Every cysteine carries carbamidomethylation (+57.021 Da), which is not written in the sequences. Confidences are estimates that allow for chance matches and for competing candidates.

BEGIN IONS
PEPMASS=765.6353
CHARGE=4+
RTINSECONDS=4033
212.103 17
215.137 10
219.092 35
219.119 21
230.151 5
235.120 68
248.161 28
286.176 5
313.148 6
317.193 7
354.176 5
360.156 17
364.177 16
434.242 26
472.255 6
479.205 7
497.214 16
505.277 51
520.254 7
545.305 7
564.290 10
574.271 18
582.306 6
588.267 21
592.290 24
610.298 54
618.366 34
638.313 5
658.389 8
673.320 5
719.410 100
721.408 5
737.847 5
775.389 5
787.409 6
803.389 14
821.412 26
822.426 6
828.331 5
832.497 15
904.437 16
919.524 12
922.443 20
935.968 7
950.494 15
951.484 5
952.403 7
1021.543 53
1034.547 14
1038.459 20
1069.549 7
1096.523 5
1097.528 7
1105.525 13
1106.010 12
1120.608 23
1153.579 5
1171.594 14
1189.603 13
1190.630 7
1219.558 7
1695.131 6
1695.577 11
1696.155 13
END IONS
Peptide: HPFDIPNTPGIPHGIDSTEDSITIAWTK (almost certain)
Formula: C138H207N35O44
Precursor mass error: +2.8 ppm
Source protein: Bent, isoform F (bt, D1YSG0)
Position in protein: 6749-6776
Residues the ladder does not order: H1-P2, F3-D4, N7-T8, P9-I11, P12-T18, T27-K28
Peak annotations: 212.103: int. PN | 215.137: int. IT | 230.151: y2-H2O | 235.120: b2 | 248.161: y2 | 286.176: int. TIA | 354.176: b6^2+ | 360.156: int. PFD | 364.177: b3-H2O | 434.242: y3 | 472.255: int. TIAW | 479.205: b4-H2O | 497.214: b4 | 505.277: y4 | 520.254: int. PHGID | 582.306: y10^2+ | 592.290: b5-H2O | 610.298: b5 | 618.366: y5 | 719.410: y6 | 803.389: b7-H2O | 832.497: y7 | 904.437: b8-H2O | 919.524: y8 | 922.443: b8 | 935.968: y17^2+ | 1034.547: y9 | 1069.549: y20^2+ | 1105.525: b21-H2O^2+ | 1106.010: b21-NH3^2+ | 1171.594: b11-H2O | 1189.603: b11

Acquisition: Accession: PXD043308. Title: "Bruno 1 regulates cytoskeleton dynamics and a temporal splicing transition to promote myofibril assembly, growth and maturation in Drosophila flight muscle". The sample under study is from Drosophila melanogaster. Sample details: material: flight muscle. Enzyme: trypsin. Peptides were fragmented with HCD and the spectra were recorded on Q Exactive HF.